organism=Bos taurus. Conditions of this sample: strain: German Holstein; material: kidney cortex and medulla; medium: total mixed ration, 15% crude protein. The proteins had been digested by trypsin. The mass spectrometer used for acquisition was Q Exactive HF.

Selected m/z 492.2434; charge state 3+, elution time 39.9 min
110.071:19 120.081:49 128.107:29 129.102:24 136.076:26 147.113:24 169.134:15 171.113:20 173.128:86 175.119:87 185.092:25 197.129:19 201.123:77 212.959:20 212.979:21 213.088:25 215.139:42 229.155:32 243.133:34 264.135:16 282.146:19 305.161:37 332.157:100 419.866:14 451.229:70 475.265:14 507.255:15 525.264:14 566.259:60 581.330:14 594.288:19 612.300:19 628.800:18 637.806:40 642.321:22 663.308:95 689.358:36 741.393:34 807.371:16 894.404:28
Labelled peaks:
120.081,Imm-F
173.128,a2
175.119,y1
185.092,internal PS
201.123,b2
213.088,internal PD
264.135,internal PPS-H2O
282.146,internal PPS
332.157,y5++
451.229,y3
525.264,internal PPSVSG
566.259,y4
581.330,b6
628.800,y12-H2O++
637.806,y12++
663.308,y5
807.371,y7
894.404,y8
Best match: VTPPSVSGSPDFER (confident, 99%)
Chemical formula: C64H99N17O23
Bond coverage: 7 of 13
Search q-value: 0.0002